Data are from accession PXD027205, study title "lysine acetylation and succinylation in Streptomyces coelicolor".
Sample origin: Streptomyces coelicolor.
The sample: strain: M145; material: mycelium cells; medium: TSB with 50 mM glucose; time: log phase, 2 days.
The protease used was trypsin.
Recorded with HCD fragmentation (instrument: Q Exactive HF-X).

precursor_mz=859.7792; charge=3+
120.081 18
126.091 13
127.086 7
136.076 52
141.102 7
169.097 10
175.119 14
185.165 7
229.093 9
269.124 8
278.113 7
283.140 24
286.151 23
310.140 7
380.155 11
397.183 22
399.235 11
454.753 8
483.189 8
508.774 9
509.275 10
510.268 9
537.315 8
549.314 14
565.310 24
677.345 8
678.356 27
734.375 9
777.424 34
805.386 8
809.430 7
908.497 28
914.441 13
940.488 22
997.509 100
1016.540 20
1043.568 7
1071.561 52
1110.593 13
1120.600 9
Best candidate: K[+42.0106]SIGHPFVYPANNLGYVENFLR
Match probability: 0.99
Mods: acetylation on K1
Mass error: -0.7 ppm
Matched intensity: 77%
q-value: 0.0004
Protein's organism: Streptomyces coelicolor
Stretches of unproven order: K1-H5, P6-F7, P10-N12, N19-L21
Peaks accounted for:
120.081 18 immonium F
126.091 13 immonium K(ac)-NH3
127.086 7 ?
136.076 52 immonium Y
141.102 7 internal-PA-CO
169.097 10 internal-PA
175.119 14 y1
185.165 7 ?
229.093 9 internal-NN
269.124 8 ?
278.113 7 ?
283.140 24 internal-PAN
286.151 23 ?
310.140 7 ?
380.155 11 ?
397.183 22 internal-PANN
399.235 11 ?
454.753 8 b8^2
483.189 8 ?
508.774 9 ?
509.275 10 ?
510.268 9 internal-PANNL
537.315 8 a5
549.314 14 y4
565.310 24 b5
677.345 8 b12^2
678.356 27 y5
734.375 9 b13^2
777.424 34 y6
805.386 8 ?
809.430 7 b7
908.497 28 b8
914.441 13 ?
940.488 22 y7
997.509 100 y8
1016.540 20 ?
1043.568 7 a9
1071.561 52 b9
1110.593 13 y9
1120.600 9 ?